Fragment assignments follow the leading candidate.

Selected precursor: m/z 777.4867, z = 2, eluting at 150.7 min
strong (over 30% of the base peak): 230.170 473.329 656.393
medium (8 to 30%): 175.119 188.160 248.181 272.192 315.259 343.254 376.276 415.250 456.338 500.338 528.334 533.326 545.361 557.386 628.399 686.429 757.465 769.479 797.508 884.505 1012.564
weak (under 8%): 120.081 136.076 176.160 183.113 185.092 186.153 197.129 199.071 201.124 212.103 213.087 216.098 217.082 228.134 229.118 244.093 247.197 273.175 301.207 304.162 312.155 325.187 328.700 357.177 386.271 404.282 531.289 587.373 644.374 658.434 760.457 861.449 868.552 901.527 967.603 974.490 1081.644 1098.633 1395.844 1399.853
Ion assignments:
y(1)+	376.276
y(2)+	473.329
y(3)+	587.373
y(5)+	797.508
y(6)+	868.552
y(8)+	1098.633
b(1)+	343.254
b(2)+	456.338
b(3)+	557.386
b(4)+	686.429
b(5)+	757.465
b(7)+	967.603
b(8)+	1081.644
a(1)+	315.259
a(4)+	658.434
int(PLN)	325.187
cleaved tag	230.170
Possible identities: {"(tmt)-LLTEAPLNPK(tmt)": 0.99}
Calculated mass: 1552.9594 Da; Bond coverage: 8 of 9; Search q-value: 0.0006; Peptide ends: one end was not made by the enzyme

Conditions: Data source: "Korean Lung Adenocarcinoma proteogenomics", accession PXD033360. Sample species: Homo sapiens. Proteogenomic study of lung adenocarcinoma in never-smokers lacking EGFR and ALK alterations, integrating genome, transcriptome and TMT-based proteome and phosphoproteome of tumors and adjacent normal tissue. Tumors were classified into proliferation, immune, angiogenesis and metabolism subgroups with distinct outcomes. Each run is one high-pH fraction of a TMT 10-plex set mixing several patients' samples. Experimental condition: material: lung tissue; clinical group: never-smoker lung adenocarcinoma without EGFR or ALK alteration; extract: tryptic peptides, high-pH reversed-phase fraction, global proteome; fraction: 16. Digestion was done with trypsin. Acquisition: HCD on Q Exactive.